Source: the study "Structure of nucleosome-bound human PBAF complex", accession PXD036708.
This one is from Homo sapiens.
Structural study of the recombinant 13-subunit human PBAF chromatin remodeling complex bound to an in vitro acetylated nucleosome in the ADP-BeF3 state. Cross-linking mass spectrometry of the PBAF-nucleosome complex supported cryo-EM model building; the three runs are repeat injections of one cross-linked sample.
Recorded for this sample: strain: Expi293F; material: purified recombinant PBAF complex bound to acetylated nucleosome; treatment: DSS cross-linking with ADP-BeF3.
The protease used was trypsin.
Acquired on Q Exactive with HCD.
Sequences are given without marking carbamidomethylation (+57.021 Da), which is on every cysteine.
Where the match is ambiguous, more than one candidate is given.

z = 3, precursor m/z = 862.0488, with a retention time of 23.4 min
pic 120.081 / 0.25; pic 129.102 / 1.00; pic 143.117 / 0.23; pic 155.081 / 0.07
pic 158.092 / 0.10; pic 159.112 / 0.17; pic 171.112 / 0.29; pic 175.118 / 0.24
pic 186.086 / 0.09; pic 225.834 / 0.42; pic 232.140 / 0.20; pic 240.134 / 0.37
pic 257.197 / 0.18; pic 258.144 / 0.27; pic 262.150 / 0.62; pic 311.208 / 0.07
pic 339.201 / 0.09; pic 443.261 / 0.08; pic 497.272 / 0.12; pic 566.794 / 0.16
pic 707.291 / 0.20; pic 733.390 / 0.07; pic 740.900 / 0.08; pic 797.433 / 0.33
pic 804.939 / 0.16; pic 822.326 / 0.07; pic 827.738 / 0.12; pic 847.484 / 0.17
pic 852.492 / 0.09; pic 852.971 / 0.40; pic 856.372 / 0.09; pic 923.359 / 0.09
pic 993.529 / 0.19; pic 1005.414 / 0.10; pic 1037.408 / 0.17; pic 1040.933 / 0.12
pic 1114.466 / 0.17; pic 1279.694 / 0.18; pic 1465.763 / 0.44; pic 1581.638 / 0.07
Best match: VASVFANADKGDDEKNTDNSEDSR
Estimated probability: 0.99
Next best: none in contention
Chemical formula: C103H162N32O46
Calculated mass: 2583.1321 Da
Backbone bonds with an ion: 11 of 23
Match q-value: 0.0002
Source protein: Protein polybromo-1 (PBRM1, Q86U86)
Taxon: Homo sapiens
Measured neutral mass: 2583.125 Da
Residues the ladder does not order: V1-A2, N7-K15, N19-D22
Marked peaks:
imm F 120.08
a2 143.12
y1-NH3 158.09
b2 171.11
y1 175.12
AN internal 186.09
b3-H2O 240.13
b3 258.14
y2 262.15
b4-H2O 339.20
y6 707.29
y7 822.33
precursor-NH3³⁺ 856.37
y8 923.36
y18²⁺ 1005.41
y9 1037.41
y19²⁺ 1040.93
y20²⁺ 1114.47